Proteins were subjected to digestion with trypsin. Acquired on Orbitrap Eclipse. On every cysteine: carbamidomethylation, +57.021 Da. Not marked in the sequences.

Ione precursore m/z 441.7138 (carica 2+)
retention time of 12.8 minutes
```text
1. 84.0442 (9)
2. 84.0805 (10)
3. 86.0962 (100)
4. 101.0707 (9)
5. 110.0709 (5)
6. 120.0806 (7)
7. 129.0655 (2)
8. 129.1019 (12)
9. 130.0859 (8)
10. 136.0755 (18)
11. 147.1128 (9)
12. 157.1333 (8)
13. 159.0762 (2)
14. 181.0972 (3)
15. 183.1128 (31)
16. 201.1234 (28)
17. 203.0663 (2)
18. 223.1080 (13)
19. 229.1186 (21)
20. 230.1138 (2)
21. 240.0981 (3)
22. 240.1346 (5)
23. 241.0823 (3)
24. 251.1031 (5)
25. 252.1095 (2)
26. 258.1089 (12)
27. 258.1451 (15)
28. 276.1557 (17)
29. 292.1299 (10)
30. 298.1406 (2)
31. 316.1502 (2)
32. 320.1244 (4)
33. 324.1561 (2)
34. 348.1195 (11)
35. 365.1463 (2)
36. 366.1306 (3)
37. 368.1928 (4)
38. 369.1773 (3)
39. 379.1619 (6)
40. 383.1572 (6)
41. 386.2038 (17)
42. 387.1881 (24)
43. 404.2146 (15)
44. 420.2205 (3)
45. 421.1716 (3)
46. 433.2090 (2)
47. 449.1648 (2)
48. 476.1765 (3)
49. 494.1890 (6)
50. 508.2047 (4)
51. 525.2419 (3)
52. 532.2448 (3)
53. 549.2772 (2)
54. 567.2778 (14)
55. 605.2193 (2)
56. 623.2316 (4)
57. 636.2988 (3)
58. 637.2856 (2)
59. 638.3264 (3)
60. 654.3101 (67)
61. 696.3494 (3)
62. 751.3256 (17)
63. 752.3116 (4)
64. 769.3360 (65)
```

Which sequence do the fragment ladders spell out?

At charge 2+, a precursor m/z of 441.7138 gives a neutral mass of 881.413 Da.

From a start of water plus a proton (19.018), the y ions read from the C-terminal end:
y1 147.1128: +128.0950 = K
y2 276.1557: +129.0429 = E
y3 404.2146: +128.0589 = Q
y4 567.2778: +163.0632 = Y
y5 654.3101: +87.0323 = S
y6 769.3360: +115.0259 = D
Step from the last y ion to MH+: 113.08 = L/I

In the b series, reading runs from the N-terminus and begins at a proton (1.007):
b2 229.1186: +228.1113 = a gap that could be D + L/I, or E + V, or M + P
b3 316.1502: +87.0316 = S

So the match is LDSYQEK, and its mass works out to 881.413 Da. The steps do not tell L from I, so the letters chosen there are not shown by the ladders.

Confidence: confident, 99%
Peak labels: 84.04 Imm-E-H2O, 84.08 Imm-K-NH3, 86.10 Imm-L/I, 101.07 Imm-Q, 129.10 y1-H2O, 130.09 y1-NH3, 136.08 Imm-Y, 147.11 y1, 201.12 a2, 203.07 internal DS, 223.11 internal SY-CO, 229.12 b2, 230.11 internal QE-CO, 240.10 internal QE-H2O, 251.10 internal SY, 258.11 internal QE, 258.15 y2-H2O, 276.16 y2, 292.13 internal YQ, 298.14 b3-H2O, 316.15 b3, 348.12 internal DSY-H2O, 366.13 internal DSY, 379.16 internal SYQ, 386.20 y3-H2O, 387.19 y3-NH3, 404.21 y3, 421.17 internal YQE, 494.19 internal DSYQ, 508.20 internal SYQE, 567.28 y4, 636.30 y5-H2O, 637.29 y5-NH3, 654.31 y5, 751.33 y6-H2O, 752.31 y6-NH3, 769.34 y6